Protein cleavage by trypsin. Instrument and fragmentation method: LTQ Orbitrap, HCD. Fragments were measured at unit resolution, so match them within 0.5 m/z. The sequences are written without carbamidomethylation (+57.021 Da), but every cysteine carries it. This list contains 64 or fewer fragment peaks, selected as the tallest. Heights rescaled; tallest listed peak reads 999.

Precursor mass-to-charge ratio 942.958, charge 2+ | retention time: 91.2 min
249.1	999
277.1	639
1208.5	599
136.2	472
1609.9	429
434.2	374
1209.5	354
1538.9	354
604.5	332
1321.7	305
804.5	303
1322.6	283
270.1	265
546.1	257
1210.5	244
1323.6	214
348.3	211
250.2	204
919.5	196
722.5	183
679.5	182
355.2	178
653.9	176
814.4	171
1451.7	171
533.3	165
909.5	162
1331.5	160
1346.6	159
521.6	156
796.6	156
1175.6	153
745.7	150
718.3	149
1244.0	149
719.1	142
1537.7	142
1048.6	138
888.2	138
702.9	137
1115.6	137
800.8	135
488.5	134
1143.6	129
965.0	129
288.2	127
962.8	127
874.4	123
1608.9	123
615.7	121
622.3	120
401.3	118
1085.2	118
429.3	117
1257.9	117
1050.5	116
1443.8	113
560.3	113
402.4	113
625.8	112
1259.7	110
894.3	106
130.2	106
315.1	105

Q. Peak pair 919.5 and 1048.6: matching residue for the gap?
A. The difference is 129.1, which corresponds to glutamate (E), residue mass 129.0.

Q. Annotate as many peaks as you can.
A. 434.2 [y4], 533.3 [y5 +V], 604.5 [y6 +A], 804.5 [y8 +SI], 919.5 [y9 +D], 1048.6 [y10 +E], 1208.5 [y11 +C], 1321.7 [y12 +I], 1537.7 [y14 +SE], 277.1 [b2 +YI], 348.3 [b3 +A], 1451.7 [b13], 249.1 [a2], 1209.5 [y11 isotope], 1322.6 [y12 isotope]

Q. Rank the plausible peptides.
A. YIASEICEDSIAVGMVK, probability 99%

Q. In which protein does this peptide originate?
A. DNA (Cytosine-5-)-methyltransferase 3 beta, duplicate a isoform X1 (dnmt3ba, A0AC58G664), residues 1248 to 1264.

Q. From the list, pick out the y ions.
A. y4, y5, y6, y8, y9, y10, y11, y12 and y14.

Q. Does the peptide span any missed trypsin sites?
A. It has none.